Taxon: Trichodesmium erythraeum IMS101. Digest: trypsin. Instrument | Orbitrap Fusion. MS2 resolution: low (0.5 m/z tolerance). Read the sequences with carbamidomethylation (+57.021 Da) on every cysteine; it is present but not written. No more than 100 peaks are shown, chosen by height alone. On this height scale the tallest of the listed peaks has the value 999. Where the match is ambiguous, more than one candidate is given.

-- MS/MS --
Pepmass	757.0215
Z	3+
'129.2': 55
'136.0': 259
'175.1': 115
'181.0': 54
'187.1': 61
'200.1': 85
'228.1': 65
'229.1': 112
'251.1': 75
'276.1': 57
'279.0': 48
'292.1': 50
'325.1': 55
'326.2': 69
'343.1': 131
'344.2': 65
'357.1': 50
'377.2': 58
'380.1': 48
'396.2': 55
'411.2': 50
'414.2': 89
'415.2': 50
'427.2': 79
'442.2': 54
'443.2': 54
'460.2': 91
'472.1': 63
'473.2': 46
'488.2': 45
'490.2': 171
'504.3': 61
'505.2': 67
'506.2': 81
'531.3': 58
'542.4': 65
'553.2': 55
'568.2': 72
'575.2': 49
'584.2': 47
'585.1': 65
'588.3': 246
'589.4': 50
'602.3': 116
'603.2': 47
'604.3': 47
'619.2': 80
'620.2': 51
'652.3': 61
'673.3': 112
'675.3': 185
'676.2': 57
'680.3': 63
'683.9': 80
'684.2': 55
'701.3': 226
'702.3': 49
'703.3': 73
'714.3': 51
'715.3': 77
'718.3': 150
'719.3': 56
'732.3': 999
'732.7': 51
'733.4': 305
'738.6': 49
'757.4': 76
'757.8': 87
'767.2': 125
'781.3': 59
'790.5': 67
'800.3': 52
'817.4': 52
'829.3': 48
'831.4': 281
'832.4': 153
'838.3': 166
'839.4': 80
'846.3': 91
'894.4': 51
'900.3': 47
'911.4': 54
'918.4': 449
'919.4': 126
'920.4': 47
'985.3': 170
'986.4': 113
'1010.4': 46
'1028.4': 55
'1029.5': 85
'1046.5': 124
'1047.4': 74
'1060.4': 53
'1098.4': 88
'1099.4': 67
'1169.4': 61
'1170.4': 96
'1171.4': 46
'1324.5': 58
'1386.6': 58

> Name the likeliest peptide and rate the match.
NNNFEVQVDYQSVGSGAGVER
Confidence in the match: 0.99

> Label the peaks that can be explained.
732.3 (y8); 918.4 (y10); 831.4 (y9); 136.0 (Y immonium); 588.3 (y6); 701.3 (b6-17); 675.3 (y7); 490.2 (b4); 832.4 (y9 iso1); 718.3 (b6); 343.1 (b3); 919.4 (y10 iso1); 1046.5 (y11); 602.3 (b5-17); 175.1 (y1); 229.1 (b2); 846.3 (b7); 460.2 (y4); 1029.5 (y11-17); 619.2 (b5); 715.3 (y8-17); 1047.4 (y11 iso1); 1324.5 (y13); 531.3 (y5); 719.3 (b6 iso1); 325.1 (b3-18); 443.2 (y4-17); 442.2 (y4-18); 1060.4 (b9); 714.3 (y8-18); 589.4 (y6 iso1); 702.3 (b6-17 iso1); 829.3 (b7-17); 603.2 (b5-17 iso1)